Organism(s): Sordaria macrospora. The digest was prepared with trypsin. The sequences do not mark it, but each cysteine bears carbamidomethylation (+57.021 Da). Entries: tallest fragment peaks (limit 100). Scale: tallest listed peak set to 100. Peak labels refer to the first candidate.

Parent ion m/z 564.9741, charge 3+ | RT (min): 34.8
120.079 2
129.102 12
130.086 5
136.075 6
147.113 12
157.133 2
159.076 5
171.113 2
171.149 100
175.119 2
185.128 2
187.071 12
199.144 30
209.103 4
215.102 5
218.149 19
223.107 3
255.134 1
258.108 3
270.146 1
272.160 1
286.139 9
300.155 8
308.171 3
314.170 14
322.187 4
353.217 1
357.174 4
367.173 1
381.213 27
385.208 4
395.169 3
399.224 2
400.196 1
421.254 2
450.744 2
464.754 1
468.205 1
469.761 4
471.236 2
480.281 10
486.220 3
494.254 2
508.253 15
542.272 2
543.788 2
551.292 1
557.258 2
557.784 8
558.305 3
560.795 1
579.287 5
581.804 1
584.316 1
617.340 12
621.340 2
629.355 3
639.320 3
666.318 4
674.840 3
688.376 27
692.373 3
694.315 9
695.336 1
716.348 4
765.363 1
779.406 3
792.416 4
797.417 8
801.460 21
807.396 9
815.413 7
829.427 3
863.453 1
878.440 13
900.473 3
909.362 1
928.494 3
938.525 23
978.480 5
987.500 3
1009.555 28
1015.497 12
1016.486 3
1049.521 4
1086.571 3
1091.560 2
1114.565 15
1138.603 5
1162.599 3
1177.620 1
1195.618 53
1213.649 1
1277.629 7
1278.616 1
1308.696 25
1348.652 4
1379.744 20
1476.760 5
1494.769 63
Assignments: a2 (171.149), y14 (1494.769), y11 (1195.618), b2 (199.144), y9 (1009.555), y3 (381.213), y6 (688.376), y12 (1308.696), y8 (938.525), y7 (801.460), y13 (1379.744), y2 (218.149), b3 (314.170), y5 (617.340), y1 (147.113), y1-H2O (129.102), internal-DA (187.071), y4 (480.281), internal-VDA (286.139), internal-DAL (300.155), y15²⁺ (797.417), immonium Y (136.075), y14-H2O (1476.760), y1-NH3 (130.086), y10 (1138.603), internal-DA-CO (159.076), internal-VD (215.102), internal-AHI (322.187), y8²⁺ (469.761), b4 (385.208), internal-DALG (357.174), internal-AH (209.103), internal-GEAH (395.169), internal-AHV (308.171), internal-GEA (258.108), internal-AL-CO (157.133), internal-VDAL (399.224), internal-AHVY (471.236), internal-LG (171.113), internal-AL (185.128), internal-IAHV (421.254), y10-H2O²⁺ (560.795), internal-HVY (400.196), y11-H2O (1177.620)
Interpretation: VVDALGEAHIAHVYAK 0.99
Mods: none | Molecular formula: C77H121N21O22 | Share of listed intensity explained: 75% | Backbone bonds with an ion: 15 of 15 | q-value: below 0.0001 | Protein: assimilatory sulfite reductase (NADPH) (SMACR_00661, A0A8S8ZWQ2) | Measured neutral mass: 1691.900 Da